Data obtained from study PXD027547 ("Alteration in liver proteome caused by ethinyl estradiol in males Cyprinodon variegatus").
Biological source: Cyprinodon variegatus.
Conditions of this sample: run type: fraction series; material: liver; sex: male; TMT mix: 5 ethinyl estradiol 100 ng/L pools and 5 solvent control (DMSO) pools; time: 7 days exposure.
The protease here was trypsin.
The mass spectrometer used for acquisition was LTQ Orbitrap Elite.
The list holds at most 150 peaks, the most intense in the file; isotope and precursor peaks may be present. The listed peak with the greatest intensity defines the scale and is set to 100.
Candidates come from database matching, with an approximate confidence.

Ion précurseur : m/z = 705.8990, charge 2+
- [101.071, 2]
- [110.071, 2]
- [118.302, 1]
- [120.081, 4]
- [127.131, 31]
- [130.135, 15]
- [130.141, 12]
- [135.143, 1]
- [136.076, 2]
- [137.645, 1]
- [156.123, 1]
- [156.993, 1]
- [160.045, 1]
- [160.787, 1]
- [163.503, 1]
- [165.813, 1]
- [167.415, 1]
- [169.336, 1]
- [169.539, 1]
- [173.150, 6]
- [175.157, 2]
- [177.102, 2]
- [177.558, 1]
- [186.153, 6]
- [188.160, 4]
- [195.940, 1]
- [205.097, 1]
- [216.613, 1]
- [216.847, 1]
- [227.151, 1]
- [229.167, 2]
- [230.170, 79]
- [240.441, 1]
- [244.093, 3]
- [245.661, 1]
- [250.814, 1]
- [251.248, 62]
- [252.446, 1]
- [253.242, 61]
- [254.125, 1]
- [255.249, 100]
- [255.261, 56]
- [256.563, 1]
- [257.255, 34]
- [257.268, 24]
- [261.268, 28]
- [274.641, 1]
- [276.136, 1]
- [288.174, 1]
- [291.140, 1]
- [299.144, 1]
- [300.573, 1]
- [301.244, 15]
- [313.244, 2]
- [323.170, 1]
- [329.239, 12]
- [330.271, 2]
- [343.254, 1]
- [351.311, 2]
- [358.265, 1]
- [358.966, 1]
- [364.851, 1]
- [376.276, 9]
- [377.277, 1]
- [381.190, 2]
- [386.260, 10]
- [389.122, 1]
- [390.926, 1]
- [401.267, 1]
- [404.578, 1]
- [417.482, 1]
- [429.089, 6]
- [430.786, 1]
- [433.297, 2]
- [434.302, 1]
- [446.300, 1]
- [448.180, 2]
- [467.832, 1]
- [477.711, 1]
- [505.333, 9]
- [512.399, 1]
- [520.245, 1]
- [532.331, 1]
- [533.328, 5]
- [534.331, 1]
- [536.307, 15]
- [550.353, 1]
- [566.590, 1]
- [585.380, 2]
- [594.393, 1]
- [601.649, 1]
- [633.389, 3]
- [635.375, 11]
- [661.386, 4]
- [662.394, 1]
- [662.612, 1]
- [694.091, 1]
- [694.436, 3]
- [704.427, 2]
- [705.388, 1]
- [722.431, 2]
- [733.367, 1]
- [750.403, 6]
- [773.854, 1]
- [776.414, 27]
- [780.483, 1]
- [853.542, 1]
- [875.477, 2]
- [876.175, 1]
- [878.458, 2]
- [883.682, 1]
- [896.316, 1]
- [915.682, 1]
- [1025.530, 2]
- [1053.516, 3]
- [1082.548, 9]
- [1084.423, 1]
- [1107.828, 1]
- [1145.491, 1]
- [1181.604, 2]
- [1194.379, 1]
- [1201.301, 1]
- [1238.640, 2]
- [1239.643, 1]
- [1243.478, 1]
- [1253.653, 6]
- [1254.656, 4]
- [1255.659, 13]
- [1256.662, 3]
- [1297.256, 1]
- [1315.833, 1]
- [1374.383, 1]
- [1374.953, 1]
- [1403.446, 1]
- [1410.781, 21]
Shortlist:
1. [TMT6plex]-VGFQDVC[Carbamidomethyl]K[TMT6plex] - confident, 99%
Modified residues: a TMT 6/10/11-plex tag on the N-terminus, carbamidomethylation on C7 and a TMT 6/10/11-plex tag on K8
Molecular formula: C57[13C]8H105N13[15N]2O17S
Error: +6.5 ppm
Intensity explained: 37%
Cleavages seen: 7 of 7
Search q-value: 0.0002
Measured neutral mass: 1409.783 Da
Order not fixed by the main ion series: none
Fragment annotation: imm(Q) 101.071, imm(F) 120.081, reporter 127.131, reporter 130.135, reporter 130.141, whole tag 230.170, a1 301.244, b1 329.239, a2 358.265, y1 376.276, y1 M+1 377.277, b2 386.260, a3 505.333, b3 533.328, b3 M+1 534.331, y2 536.307, a4 633.389, y3 635.375, b4 661.386, b4 M+1 662.394, y4 750.403, b5 776.414, b6 875.477, y5 878.458, y6 1025.530, y7 1082.548, parent 1410.781